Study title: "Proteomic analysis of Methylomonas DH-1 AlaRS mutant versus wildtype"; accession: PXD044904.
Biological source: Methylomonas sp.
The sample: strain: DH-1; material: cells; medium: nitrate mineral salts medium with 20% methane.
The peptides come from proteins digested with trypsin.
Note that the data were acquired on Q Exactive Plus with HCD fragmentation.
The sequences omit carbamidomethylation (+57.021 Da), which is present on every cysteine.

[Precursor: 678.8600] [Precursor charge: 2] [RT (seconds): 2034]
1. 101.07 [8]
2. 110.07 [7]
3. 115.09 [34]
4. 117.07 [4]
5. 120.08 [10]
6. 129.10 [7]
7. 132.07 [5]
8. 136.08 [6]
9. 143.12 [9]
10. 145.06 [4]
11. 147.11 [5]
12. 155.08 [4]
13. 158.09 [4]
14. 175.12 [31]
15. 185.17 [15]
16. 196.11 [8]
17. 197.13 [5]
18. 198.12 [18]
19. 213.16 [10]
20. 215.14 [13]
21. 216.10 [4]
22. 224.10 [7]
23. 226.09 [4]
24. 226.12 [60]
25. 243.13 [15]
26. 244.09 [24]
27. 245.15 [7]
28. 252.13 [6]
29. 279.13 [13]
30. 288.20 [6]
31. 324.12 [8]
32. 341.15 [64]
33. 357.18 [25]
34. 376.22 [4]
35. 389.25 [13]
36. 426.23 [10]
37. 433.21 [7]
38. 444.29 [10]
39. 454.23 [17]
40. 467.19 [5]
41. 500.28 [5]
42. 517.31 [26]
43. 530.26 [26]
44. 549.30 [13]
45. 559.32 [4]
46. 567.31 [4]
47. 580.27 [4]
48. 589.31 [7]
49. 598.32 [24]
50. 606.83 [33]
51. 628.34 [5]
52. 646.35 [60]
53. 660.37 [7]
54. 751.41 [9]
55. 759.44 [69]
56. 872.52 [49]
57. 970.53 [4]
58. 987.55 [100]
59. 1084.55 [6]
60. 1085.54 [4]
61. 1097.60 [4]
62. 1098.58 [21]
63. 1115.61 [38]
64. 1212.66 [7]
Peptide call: GSPQDLLEQTLR
Est. probability: 0.99
Modifications: none
Calculated monoisotopic mass: 1355.7045 Da
Mass error: +0.7 ppm
Intensity explained: 76%
Bonds covered: 10 of 11
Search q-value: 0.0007
Neutral mass: 1355.705 Da
Order taken from the database: G1-S2
Fragment assignments: 175.12 (y1), 288.20 (y2), 389.25 (y3), 517.31 (y4), 646.35 (y5), 759.44 (y6), 872.52 (y7), 987.55 (y8), 1115.61 (y9), 1212.66 (y10), 606.83 (y10(2+)), 145.06 (b2), 158.09 (y1-17), 500.28 (y4-17), 628.34 (y5-18), 970.53 (y8-17), 1097.60 (y9-18), 1098.58 (y9-17), 549.30 (y9-18(2+)), 598.32 (y10-17(2+)), 224.10 (b3-18), 467.19 (b5-18), 580.27 (b6-18), 117.07 (a2), 197.13 (int. TL-18), 198.12 (int. PQ-28), 215.14 (int. TL), 216.10 (int. QD-28), 226.12 (int. PQ), 243.13 (int. LE), 244.09 (int. QD), 341.15 (int. PQD), 357.18 (int. QDL), 454.23 (int. PQDL), 567.31 (int. PQDLL), 101.07 (imm(Q))